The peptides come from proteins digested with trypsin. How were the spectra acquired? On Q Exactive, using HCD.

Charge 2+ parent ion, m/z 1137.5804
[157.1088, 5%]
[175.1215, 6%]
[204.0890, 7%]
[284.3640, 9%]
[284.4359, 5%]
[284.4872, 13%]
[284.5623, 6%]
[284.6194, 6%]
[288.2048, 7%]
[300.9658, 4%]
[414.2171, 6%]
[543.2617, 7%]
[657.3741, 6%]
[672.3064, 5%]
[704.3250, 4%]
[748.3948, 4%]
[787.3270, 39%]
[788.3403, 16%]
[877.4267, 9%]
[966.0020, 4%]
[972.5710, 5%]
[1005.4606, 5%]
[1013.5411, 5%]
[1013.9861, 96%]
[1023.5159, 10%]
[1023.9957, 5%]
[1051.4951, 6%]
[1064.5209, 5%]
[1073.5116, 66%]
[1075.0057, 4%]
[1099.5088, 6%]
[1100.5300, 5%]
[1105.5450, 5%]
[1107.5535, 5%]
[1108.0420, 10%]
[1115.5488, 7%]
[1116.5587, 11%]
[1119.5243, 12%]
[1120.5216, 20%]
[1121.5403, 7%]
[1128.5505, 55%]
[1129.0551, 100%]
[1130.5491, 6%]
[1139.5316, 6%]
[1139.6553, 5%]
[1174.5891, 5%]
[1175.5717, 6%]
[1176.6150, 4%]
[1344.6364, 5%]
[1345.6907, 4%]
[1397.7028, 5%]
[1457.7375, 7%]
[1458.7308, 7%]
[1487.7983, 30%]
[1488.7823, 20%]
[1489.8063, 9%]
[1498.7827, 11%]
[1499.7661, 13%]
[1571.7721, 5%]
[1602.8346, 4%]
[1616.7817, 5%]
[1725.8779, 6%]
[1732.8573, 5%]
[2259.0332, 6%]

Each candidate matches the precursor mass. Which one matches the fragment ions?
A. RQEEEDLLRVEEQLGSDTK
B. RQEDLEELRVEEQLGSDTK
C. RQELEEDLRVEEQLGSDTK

Candidate A: RQEEEDLLRVEEQLGSDTK. Count the b and y ions that match: 12 for A, 7 for B and 7 for C.

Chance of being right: 0.99
Identified fragments: b3 at 414.2171; b4 at 543.2617; b5 at 672.3064; y7 at 748.3948; b6 at 787.3270; y8 at 877.4267; b17-NH3 2+ at 1005.4606; b17 2+ at 1013.9861; b18 2+ at 1064.5209; y10 at 1105.5450; prec-H2O 2+ at 1128.5505; prec-NH3 2+ at 1129.0551; b11 at 1397.7028; y13 at 1487.7983; y14 at 1602.8346